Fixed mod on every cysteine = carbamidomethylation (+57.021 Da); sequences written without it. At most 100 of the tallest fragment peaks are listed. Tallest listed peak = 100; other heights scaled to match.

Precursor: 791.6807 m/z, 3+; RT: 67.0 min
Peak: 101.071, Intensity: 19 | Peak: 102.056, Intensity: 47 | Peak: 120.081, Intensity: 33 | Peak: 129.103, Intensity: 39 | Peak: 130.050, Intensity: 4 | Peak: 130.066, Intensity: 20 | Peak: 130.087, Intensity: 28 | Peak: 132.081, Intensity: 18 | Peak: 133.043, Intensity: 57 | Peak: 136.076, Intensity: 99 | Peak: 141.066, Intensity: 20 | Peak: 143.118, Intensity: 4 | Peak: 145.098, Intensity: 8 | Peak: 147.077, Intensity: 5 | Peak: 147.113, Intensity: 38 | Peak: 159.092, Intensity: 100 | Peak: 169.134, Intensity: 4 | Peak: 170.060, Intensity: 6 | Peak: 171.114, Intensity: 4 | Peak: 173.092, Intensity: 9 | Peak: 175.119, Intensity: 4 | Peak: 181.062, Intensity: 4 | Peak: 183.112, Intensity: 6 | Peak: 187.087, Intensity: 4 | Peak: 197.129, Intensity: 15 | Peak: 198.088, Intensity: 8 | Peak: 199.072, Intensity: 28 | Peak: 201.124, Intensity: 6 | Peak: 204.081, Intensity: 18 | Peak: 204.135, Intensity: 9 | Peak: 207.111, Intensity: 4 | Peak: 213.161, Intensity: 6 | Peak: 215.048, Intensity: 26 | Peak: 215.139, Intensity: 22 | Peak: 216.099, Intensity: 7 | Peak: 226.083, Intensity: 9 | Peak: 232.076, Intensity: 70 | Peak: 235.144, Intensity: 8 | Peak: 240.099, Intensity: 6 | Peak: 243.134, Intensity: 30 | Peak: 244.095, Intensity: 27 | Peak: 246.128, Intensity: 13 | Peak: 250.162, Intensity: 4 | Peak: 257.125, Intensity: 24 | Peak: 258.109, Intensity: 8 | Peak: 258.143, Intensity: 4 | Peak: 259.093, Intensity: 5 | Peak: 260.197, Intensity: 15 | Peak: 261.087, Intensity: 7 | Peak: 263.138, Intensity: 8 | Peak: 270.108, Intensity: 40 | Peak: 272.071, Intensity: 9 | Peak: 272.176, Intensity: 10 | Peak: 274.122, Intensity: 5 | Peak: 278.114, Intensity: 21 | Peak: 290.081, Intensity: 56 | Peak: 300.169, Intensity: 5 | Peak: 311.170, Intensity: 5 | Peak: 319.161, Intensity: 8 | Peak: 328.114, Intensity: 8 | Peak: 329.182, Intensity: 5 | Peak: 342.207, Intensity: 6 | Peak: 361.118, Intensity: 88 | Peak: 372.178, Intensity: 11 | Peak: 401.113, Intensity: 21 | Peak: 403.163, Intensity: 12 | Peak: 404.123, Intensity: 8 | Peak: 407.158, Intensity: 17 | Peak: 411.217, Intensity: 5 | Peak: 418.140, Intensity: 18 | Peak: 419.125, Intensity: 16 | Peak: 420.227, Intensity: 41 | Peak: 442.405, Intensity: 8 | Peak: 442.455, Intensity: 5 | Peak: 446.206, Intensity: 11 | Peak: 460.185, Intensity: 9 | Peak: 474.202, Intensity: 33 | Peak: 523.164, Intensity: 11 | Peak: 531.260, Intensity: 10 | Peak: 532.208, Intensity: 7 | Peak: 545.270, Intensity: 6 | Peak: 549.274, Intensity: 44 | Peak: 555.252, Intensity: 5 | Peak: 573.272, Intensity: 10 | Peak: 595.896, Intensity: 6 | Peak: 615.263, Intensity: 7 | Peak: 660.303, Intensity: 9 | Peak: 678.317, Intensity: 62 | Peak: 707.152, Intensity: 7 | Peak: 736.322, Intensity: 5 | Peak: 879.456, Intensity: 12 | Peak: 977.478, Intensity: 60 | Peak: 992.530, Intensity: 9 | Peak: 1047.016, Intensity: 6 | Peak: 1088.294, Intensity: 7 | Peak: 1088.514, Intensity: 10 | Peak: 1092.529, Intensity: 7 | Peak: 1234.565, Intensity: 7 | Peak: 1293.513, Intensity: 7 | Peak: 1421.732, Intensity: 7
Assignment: ACEIVYNECEQWLEECLK
Confidence: 99%
Also possible: none in contention
PTMs: only the fixed ones
Molecular formula: C101H153N25O35S3
Calculated monoisotopic mass: 2372.0123 Da
Precursor mass error: +3.4 ppm
Residues whose order the peaks leave open: A1-C2, Y6-C9, E10-Q11, W12-L13
Fragment annotation: 101.071 -> imm Q, 102.056 -> imm E, 129.103 -> y1-H2O, 130.087 -> y1-NH3, 133.043 -> imm C(cam), 136.076 -> imm Y, 147.113 -> y1, 159.092 -> imm W, 204.081 -> a2, 213.161 -> internal-IV, 215.139 -> internal-EI-CO, 216.099 -> internal-NE-CO, 226.083 -> internal-NE-H2O, 232.076 -> b2, 235.144 -> internal-VY-CO, 240.099 -> internal-EQ-H2O, 243.134 -> internal-EI, 244.095 -> internal-NE, 246.128 -> internal-CL-CO, 258.109 -> internal-EQ, 259.093 -> internal-EE, 260.197 -> y2, 263.138 -> internal-VY, 272.071 -> internal-CE-H2O, 272.176 -> internal-WL-CO, 274.122 -> internal-CL, 278.114 -> internal-YN, 290.081 -> internal-CE, 300.169 -> internal-WL, 361.118 -> b3, 372.178 -> internal-LEE, 401.113 -> internal-ECE-H2O, 403.163 -> internal-CEI, 404.123 -> internal-NEC, 407.158 -> internal-YNE, 418.140 -> internal-CEQ, 419.125 -> internal-ECE, 420.227 -> y3, 446.206 -> a4, 474.202 -> b4, 531.260 -> y4-H2O, 532.208 -> internal-LEEC, 549.274 -> y4, 555.252 -> b5-H2O, 573.272 -> b5, 660.303 -> y5-H2O, 678.317 -> y5, 977.478 -> y7, 1088.514 -> y8-NH3, 1234.565 -> y9

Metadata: Sample conditions: material: cell pellet. Cleavage enzyme: trypsin. Measured on Q Exactive.